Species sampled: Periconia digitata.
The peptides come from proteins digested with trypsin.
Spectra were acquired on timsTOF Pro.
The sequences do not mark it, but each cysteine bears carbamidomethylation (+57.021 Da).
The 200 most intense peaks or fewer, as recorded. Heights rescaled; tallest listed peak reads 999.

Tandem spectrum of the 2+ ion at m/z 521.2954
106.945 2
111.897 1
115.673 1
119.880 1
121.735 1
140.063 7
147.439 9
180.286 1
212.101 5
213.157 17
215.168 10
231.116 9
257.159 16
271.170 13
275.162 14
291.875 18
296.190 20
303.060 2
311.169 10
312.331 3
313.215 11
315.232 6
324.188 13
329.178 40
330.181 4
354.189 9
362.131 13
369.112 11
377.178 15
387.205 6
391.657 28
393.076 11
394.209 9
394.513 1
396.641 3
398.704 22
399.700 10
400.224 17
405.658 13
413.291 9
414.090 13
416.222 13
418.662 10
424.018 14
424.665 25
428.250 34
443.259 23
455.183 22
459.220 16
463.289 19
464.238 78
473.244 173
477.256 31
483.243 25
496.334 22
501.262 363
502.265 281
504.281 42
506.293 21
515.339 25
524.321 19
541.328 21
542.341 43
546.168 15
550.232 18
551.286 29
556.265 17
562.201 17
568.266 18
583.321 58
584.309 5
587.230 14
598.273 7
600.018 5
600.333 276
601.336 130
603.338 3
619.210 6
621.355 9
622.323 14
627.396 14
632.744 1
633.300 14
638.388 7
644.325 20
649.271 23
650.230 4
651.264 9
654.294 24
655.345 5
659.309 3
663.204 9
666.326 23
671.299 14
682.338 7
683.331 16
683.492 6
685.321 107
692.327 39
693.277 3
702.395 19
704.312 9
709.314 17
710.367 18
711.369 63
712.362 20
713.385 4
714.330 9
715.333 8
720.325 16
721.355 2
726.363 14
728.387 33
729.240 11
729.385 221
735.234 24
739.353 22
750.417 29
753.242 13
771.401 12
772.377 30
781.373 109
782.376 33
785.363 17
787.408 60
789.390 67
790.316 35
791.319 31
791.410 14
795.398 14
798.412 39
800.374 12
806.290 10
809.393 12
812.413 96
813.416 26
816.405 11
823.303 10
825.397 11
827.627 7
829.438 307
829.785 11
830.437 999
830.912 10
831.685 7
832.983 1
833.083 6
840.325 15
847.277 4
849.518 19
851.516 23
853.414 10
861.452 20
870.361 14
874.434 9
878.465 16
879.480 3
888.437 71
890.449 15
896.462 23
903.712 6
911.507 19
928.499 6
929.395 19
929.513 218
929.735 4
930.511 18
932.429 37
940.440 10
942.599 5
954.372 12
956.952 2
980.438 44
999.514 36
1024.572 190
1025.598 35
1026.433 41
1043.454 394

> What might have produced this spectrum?
LVTQVPEQK
Assignment confidence: very high

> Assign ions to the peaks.
213.157	b2
257.159	y2-18
296.190	b3-18
311.169	internal VTQ-18
329.178	internal VTQ
330.181	internal VTQ isotope
483.243	y4-18
501.262	y4
541.328	b5
600.333	y5
601.336	y5 isotope
621.355	b6-17
638.388	b6
710.367	y6-18
711.369	y6-17
728.387	y6
812.413	y7-17
813.416	y7-17 isotope
829.438	y7
878.465	b8-17
928.499	y8

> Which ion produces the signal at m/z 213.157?
The peak at m/z 213.157 belongs to b2, i.e. the first 2 residues (LV), charge 1+.

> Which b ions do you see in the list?
b2, b5 and b6.